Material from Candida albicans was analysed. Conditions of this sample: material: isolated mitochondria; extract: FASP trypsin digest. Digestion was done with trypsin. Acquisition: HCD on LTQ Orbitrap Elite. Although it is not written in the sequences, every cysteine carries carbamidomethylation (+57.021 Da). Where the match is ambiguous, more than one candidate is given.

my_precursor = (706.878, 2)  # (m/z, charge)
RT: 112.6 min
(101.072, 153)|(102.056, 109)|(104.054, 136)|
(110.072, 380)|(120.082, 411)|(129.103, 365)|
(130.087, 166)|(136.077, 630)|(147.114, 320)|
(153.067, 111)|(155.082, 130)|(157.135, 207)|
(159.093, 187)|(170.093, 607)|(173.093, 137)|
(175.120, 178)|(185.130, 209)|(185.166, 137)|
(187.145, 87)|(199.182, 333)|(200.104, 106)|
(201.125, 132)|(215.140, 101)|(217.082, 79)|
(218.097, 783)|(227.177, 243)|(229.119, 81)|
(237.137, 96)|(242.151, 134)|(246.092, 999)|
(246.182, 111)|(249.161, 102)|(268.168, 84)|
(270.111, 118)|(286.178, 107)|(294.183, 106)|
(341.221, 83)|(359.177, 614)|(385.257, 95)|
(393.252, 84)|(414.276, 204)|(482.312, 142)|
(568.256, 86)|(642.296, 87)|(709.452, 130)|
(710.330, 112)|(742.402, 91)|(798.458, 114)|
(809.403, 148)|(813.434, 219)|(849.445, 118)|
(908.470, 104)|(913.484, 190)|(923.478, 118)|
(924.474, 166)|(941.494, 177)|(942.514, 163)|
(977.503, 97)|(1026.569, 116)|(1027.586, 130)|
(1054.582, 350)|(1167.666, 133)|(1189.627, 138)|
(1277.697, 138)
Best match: NMILQAMEHVVK
Conf.: confident, 99%
Modified residues: none; Monoisotopic mass: 1411.7316 Da; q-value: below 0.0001; Organism: Candida albicans; Order not fixed by the main ion series: N1-M2, M7-E8, H9-V10
Labelled peaks: 101.07 -> immonium Q, 102.06 -> immonium E, 104.05 -> immonium M, 110.07 -> immonium H, 129.10 -> y1-H2O, 130.09 -> y1-NH3, 147.11 -> y1, 218.10 -> a2, 246.09 -> b2, 246.18 -> y2, 359.18 -> b3, 482.31 -> y4, 742.40 -> y6, 813.43 -> y7, 923.48 -> y8-H2O, 924.47 -> y8-NH3, 941.49 -> y8, 1054.58 -> y9, 1167.67 -> y10